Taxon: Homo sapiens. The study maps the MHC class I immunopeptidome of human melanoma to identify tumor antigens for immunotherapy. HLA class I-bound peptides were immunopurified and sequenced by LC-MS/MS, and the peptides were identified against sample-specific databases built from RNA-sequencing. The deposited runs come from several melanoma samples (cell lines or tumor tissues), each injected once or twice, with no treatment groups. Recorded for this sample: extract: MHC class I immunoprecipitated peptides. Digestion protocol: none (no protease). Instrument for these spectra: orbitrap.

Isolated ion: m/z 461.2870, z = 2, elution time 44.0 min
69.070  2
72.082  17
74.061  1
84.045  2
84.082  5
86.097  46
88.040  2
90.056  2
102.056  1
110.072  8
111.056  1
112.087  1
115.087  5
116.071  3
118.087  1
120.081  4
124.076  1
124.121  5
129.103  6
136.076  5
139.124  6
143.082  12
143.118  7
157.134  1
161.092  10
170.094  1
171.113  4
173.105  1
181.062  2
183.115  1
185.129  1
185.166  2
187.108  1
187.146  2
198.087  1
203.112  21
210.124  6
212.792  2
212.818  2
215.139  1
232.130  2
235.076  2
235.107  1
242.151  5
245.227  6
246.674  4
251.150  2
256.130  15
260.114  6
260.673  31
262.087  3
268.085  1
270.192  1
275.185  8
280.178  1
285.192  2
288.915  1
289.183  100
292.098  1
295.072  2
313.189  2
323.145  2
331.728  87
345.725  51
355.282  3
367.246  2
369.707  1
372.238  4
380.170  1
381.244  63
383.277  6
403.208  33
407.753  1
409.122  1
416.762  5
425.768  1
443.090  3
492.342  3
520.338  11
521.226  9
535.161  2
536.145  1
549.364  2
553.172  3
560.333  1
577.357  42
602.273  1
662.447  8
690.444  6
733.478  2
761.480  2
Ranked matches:
* RLLHGIAAA (prob. 99%)
Mods: none
Molecular formula: C41H72N14O10
Explained intensity: 58%
Bonds covered: 7 of 8
From protein: Probable RNA/DNA demethylase ALKBH6 (ALKBH6, Q3KRA9)
Residues: 179-187
Neutral mass: 920.559 Da
Stretches of unproven order: R1-L2
Fragment ions: b5^2 (289.183) | b7^2 (381.244) | b6^2 (345.725) | Imm-L/I (86.097) | b5 (577.357) | b4^2 (260.673) | y2-H2O (143.082) | b4 (520.338) | y2 (161.092) | Imm-H (110.072) | a6 (662.447) | int. GI-CO (143.118) | b3 (383.277) | b6 (690.444) | b8^2 (416.762) | int. GIA (242.151) | b7-H2O^2 (372.238) | int. GI (171.113) | a4 (492.342) | a3 (355.282) | y3 (232.130) | b7 (761.480) | int. GIAA (313.189) | a5 (549.364) | int. LH (251.150) | y1 (90.056) | int. IA-CO (157.134) | b5-NH3 (560.333) | b2 (270.192) | b5-H2O^2 (280.178) | b8-H2O^2 (407.753) | int. IA (185.129) | Imm-R-NH3 (112.087)